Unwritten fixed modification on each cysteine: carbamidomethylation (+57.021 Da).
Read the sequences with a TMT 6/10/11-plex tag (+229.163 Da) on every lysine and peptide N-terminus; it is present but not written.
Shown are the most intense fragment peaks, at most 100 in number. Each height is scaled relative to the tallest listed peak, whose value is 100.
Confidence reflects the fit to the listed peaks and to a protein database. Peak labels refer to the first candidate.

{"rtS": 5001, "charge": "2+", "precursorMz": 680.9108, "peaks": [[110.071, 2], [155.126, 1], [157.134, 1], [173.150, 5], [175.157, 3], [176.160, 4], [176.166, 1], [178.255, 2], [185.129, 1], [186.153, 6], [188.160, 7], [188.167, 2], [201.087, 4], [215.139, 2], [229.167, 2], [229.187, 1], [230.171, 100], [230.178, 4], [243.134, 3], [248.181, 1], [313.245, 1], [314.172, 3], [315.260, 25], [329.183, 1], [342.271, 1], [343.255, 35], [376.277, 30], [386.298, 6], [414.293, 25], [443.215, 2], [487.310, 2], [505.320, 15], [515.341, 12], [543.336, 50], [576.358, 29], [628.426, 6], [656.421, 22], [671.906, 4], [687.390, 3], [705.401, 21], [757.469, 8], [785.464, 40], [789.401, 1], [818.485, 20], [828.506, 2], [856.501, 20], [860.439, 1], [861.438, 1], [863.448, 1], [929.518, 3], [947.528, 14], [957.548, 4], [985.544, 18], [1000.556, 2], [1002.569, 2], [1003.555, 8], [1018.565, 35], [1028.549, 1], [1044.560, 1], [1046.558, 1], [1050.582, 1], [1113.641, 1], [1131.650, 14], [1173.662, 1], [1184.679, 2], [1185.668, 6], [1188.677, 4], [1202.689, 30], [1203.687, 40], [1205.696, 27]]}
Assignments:
internal-AE: 201.087
internal-EL-CO: 215.139
tag ion: 230.171
internal-EL: 243.134
internal-AEL: 314.172
a1: 315.260
b1: 343.255
y1: 376.277
a2: 386.298
b2: 414.293
internal-AELE: 443.215
y2-H2O: 487.310
y2: 505.320
a3: 515.341
b3: 543.336
y3: 576.358
a4: 628.426
b4: 656.421
precursor-H2O++: 671.906
y4-H2O: 687.390
y4: 705.401
a5: 757.469
b5: 785.464
y5: 818.485
a6: 828.506
b6: 856.501
y6-H2O: 929.518
y6: 947.528
a7: 957.548
b7: 985.544
y7-H2O: 1000.556
y7: 1018.565
Match: LAELEAEK, 0.99
Error: +4.1 ppm

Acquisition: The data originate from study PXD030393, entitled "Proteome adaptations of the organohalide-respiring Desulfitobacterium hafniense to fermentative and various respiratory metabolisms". The sample under study is from Desulfitobacterium hafniense DCB-2. Digestion protease: trypsin. MS instrument: Orbitrap Fusion Lumos | fragmentation: HCD.